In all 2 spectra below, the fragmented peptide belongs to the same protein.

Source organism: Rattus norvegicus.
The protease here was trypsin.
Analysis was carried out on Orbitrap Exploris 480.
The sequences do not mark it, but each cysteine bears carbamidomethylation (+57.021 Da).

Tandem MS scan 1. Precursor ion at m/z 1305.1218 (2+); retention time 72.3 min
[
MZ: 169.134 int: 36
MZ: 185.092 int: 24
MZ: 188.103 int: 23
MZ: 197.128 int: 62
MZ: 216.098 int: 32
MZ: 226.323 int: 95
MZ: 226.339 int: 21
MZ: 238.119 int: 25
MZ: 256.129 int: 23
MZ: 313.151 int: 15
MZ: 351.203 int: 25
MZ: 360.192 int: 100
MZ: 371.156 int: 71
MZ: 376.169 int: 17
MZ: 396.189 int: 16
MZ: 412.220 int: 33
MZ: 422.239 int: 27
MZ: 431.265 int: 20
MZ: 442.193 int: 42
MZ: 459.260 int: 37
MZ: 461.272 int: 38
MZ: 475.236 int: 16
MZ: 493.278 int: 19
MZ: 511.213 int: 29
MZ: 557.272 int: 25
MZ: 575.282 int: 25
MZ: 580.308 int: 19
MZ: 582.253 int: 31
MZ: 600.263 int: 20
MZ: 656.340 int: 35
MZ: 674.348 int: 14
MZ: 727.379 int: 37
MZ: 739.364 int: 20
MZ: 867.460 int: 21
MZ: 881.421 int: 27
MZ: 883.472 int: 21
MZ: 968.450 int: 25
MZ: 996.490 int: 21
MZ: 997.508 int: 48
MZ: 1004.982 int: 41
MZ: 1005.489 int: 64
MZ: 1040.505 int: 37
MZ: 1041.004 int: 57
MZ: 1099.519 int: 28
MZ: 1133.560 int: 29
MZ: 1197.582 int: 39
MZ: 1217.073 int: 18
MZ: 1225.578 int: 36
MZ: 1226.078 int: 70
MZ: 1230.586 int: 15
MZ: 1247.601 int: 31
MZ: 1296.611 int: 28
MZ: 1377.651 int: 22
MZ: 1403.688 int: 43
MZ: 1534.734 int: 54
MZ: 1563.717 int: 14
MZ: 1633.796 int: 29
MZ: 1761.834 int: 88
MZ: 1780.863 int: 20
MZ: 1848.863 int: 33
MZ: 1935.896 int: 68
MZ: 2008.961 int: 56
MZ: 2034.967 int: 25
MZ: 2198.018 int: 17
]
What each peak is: 360.19 = internal-PVY, 1761.83 = y16, 1935.90 = y18, 997.51 = y10, 1197.58 = y22^2+, 727.38 = y7, 459.26 = internal-PVYV, 656.34 = b6-H2O, 1848.86 = y17, 412.22 = b4, 216.10 = b2, 1099.52 = y20^2+, 1296.61 = prec-NH3^2+, 422.24 = y4, 881.42 = y16^2+, 2034.97 = y19, 351.20 = y3, 968.45 = y18^2+, 557.27 = b5-H2O, 575.28 = b5, 188.10 = a2, 1377.65 = y13, 883.47 = y9, 493.28 = y5, 580.31 = y6, 2198.02 = y20, 313.15 = b3, 674.35 = b6, 1563.72 = y14
Proposed sequence: NTPVYVSSPTWENHNGVFSAAGFK
Match probability: 99%

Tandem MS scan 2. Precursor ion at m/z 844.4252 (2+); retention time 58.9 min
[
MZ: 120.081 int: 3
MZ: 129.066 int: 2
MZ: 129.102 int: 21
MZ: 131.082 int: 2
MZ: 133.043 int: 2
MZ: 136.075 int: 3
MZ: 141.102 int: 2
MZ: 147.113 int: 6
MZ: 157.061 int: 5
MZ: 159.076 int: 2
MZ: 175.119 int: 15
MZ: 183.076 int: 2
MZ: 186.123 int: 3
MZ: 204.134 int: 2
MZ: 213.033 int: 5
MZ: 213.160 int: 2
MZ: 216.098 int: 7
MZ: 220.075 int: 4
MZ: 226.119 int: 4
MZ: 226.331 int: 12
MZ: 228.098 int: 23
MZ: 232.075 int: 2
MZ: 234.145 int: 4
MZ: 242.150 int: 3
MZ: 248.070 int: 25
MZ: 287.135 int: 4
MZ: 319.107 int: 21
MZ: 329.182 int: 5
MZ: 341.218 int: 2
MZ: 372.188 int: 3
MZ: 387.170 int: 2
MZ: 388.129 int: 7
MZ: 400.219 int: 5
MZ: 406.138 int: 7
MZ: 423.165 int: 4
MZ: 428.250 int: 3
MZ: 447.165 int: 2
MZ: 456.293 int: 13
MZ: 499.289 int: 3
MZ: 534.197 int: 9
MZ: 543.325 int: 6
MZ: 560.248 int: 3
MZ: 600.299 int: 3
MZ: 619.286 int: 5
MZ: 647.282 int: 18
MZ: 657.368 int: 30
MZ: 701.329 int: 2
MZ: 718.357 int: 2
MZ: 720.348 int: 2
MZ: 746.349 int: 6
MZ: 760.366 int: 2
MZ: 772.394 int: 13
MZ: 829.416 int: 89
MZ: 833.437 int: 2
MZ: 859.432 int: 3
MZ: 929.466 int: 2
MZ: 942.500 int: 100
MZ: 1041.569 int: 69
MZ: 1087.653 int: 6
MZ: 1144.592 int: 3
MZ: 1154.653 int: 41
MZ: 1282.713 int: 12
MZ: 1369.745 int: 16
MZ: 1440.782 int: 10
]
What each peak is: 942.50 = y9, 829.42 = y8, 1041.57 = y10, 1154.65 = y11, 657.37 = y6, 248.07 = b2, 319.11 = b3, 647.28 = b6, 1369.75 = y13, 175.12 = y1, 456.29 = y4, 772.39 = y7, 1282.71 = y12, 1440.78 = y14, 534.20 = b5, 388.13 = b4-H2O, 406.14 = b4, 216.10 = internal-SQ, 543.33 = y5, 746.35 = b7, 329.18 = internal-SQL, 400.22 = internal-ASQL, 619.29 = a6, 220.08 = a2, 287.14 = internal-ASQ, 242.15 = internal-QL, 428.25 = internal-SQLV, 859.43 = b8, 133.04 = imm C(cam), 447.17 = internal-CASQ, 232.08 = internal-CA, 213.16 = internal-LV, 341.22 = internal-QLV, 131.08 = internal-AS-CO, 159.08 = internal-AS, 718.36 = a7
Proposed sequence: SCASQLVLGDNSPALR
Match probability: 99%

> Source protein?
Aspartate aminotransferase, cytoplasmic (Got1, P13221).

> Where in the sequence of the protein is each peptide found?
SCASQLVLGDNSPALR (82-97), NTPVYVSSPTWENHNGVFSAAGFK (131-154).

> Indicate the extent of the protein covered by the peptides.
Sequence coverage is 10% (40 of 413 residues).